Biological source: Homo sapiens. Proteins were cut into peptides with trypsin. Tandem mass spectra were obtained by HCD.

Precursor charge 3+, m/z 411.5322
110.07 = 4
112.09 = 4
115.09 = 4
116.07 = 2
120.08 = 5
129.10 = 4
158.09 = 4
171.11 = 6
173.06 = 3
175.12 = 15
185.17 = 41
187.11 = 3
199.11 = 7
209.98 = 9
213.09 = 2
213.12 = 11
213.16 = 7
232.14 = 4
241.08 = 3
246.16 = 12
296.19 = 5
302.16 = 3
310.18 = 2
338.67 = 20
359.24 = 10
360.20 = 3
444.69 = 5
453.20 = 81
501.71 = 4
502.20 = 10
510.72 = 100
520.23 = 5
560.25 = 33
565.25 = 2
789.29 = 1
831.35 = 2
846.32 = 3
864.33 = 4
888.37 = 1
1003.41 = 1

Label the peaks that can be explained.
112.09 = imm R-NH3; 158.09 = y1-NH3; 173.06 = int. N(+0.98)G; 175.12 = y1; 185.17 = a2; 213.16 = b2; 232.14 = y2; 310.18 = b3-H2O; 338.67 = y5 2+; 360.20 = y3; 444.69 = y8-NH3 2+; 453.20 = y8 2+; 501.71 = y9-H2O 2+; 502.20 = y9-NH3 2+; 510.72 = y9 2+; 520.23 = y4; 560.25 = y10 2+; 831.35 = y7-NH3; 888.37 = y8-NH3; 1003.41 = y9-NH3

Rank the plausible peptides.
LVN(+0.98)GDGRC(+57.02)QGR
How sure: 99%

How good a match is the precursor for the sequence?
Calculated m/z 411.5315 implies an error of +1.6 ppm.